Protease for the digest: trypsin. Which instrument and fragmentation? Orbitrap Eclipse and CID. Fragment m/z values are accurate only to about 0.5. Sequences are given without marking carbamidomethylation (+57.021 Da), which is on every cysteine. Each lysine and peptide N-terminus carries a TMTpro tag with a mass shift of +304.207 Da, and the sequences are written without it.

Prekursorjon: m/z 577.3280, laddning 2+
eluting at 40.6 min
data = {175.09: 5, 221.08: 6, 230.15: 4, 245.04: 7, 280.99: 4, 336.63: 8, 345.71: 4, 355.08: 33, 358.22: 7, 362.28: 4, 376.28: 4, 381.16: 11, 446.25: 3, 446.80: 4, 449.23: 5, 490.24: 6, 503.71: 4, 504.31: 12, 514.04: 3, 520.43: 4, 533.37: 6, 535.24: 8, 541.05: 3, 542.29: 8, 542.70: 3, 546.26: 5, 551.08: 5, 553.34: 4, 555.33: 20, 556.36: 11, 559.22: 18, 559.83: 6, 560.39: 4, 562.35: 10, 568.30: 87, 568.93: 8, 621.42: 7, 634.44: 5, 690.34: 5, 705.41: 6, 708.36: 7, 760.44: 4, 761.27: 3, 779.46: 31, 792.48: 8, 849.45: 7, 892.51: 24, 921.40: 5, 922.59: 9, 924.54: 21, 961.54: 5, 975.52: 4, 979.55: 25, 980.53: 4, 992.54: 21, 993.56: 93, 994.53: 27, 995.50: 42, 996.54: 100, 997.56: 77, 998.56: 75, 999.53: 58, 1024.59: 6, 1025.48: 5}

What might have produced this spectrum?
GSATSALSR - confident

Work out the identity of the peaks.
y1 at 175.09, y3-NH3 at 358.22, b1 at 362.28, y4 at 446.25, b2 at 449.23, b3 at 520.43, y5 at 533.37, parent-H2O^2+ at 568.30, b4 at 621.42, y6 at 634.44, b5-H2O at 690.34, y7 at 705.41, b5 at 708.36, b6 at 779.46, y8 at 792.48, b7 at 892.51, b8-H2O at 961.54, b8 at 979.55, b8 isotope at 980.53